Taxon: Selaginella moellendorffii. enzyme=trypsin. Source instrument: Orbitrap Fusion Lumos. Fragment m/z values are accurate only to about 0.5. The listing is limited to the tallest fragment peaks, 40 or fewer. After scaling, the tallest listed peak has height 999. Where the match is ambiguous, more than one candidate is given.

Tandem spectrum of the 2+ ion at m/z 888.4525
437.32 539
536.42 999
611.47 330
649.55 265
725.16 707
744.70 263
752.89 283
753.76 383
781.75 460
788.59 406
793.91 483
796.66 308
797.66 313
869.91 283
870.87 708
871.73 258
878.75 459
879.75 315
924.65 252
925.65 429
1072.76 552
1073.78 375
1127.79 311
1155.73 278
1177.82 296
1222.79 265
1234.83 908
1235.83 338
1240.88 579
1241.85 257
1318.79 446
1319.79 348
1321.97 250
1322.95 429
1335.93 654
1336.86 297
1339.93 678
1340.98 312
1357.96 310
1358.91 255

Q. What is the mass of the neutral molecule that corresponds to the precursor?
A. 1774.890 Da = 2 × (m/z − 1.00728).

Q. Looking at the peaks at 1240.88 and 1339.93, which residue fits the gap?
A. Observed difference: 99.05. Matching residue: valine (V). Residue mass: 99.07.

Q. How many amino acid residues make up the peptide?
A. Peptide length = 17 residues.

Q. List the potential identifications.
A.
1. DVILTGGNDGNAIVFDR: 99%

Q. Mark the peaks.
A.
mz,ion
437.32,y3
536.42,y4
649.55,y5
725.16,y14++
781.75,y15++
924.65,b10-H2O
1127.79,b12
1177.82,y11
1222.79,b13-H2O
1234.83,y12
1235.83,y12 13C
1240.88,b13
1241.85,b13 13C
1321.97,b14-H2O
1335.93,y13
1336.86,y13 13C
1339.93,b14
1340.98,b14 13C

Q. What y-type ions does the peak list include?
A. y3, y4, y5, y11, y12, y13, y14 and y15.

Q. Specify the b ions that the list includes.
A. b12, b13 and b14.

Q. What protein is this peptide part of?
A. Pre-mRNA-processing factor 19 (PUB59-2, D8R7B2), residues 232 to 248 (other genes whose proteins hold it: 1).

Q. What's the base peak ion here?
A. The signal at m/z 536.42 corresponds to y4, namely the last 4 residues (VFDR), charge 1+.